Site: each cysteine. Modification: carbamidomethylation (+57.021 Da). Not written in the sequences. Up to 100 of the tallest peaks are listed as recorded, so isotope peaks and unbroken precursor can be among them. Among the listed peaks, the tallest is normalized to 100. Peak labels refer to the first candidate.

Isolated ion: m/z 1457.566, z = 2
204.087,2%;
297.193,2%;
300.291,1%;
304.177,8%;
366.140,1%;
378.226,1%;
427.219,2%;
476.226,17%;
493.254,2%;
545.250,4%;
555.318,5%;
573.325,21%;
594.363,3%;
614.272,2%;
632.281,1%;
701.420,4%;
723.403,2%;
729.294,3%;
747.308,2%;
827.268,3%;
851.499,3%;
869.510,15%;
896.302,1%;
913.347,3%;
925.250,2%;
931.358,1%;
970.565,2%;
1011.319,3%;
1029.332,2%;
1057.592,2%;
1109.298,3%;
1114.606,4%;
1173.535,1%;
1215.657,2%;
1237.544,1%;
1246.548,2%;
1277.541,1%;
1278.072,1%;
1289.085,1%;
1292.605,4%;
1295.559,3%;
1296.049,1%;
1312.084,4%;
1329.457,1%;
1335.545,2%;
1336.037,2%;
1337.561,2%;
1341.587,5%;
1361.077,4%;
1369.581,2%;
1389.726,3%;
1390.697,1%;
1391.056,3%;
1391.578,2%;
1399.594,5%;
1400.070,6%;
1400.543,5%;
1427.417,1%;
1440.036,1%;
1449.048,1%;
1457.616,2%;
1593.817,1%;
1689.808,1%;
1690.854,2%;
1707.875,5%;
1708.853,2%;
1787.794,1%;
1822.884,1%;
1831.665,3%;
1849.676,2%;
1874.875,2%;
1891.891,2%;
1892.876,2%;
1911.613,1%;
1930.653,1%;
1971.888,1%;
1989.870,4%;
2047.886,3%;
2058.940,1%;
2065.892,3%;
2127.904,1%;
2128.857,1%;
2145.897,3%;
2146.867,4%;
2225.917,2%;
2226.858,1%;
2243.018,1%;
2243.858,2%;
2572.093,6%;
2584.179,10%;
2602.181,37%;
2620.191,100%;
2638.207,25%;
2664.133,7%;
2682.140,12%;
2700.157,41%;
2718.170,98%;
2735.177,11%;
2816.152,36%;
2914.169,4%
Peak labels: 573.33 y5, 701.42 y6 +K, 869.51 y8 +PA, 970.57 y9 +T, 1057.59 y10 +S, 1114.61 y11 +G, 1215.66 y12 +T, 1389.73 y14 +SS, 1593.82 y16 +GF, 1822.88 y18 +DN, 1989.87 y19 +S(ph), 304.18 b2 +RF, 476.23 b4 +GD, 925.25 b7 +S(ph)S(ph)D, 555.32 y5-H2O, 851.50 y8-H2O, 1891.89 y19-H3PO4, 1971.89 y19-H2O, 545.25 b5-H3PO4, 827.27 b7-H3PO4, 1109.30 b9-H3PO4, 1449.05 parent-NH3++
Ranking:
  RFGDS(ph)S(ph)DS(ph)DNGFSSTGSTPAKPTVEK - 95%
Matched intensity: 17%; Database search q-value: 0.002; Protein match: m7GpppN-mRNA hydrolase (DCP2, Q8IU60); Order taken from the database: R1-F2, G3-D4, S5-D7, D9-N10, G11-F12, P19-A20, P22-K26

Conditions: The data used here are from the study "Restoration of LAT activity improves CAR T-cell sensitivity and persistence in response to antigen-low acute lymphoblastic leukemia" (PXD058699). Organism(s): Homo sapiens. Digestion protease: trypsin. MS/MS acquired on Q Exactive HF-X. Fragment peaks have been charge-reduced to 1+ wherever their charge could be determined.